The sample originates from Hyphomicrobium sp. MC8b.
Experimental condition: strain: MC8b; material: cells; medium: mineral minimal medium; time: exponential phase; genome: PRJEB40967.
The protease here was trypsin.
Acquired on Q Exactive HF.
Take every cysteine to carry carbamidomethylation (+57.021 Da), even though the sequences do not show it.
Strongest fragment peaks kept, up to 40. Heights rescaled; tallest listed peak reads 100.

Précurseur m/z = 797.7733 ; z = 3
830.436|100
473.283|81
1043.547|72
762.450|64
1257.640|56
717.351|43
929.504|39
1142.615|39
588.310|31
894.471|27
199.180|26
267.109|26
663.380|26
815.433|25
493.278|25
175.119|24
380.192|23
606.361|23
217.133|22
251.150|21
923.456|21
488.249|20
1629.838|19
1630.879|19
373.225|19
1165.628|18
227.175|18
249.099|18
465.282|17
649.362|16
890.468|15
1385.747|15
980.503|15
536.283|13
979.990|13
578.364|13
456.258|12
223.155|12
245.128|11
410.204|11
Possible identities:
1. ILEHLGVPFKDVNVLEDQGIR (secure)
Modifications: none; Formula: C108H175N29O32; Calculated monoisotopic mass: 2390.2958 Da; Precursor error: +1.0 ppm; Explained intensity: 83%; Cleavages seen: 15 of 20; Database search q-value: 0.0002; Precursor neutral mass: 2390.298 Da
Peak identities: 175.12 (y1), 473.28 (y4), 588.31 (y5), 717.35 (y6), 830.44 (y7), 929.50 (y8), 1043.55 (y9), 1142.62 (y10), 1257.64 (y11), 1385.75 (y12), 815.43 (y14(2+)), 227.18 (b2), 493.28 (b4), 606.36 (b5), 663.38 (b6), 762.45 (b7), 456.26 (y4-NH3), 199.18 (a2), 465.28 (a4), 578.36 (a5), 217.13 (internal-PF-CO), 223.16 (internal-HL-CO), 245.13 (internal-PF), 249.10 (internal-EH-H2O), 251.15 (internal-HL), 267.11 (internal-EH), 373.23 (internal-PFK), 380.19 (internal-LEH), 488.25 (internal-PFKD)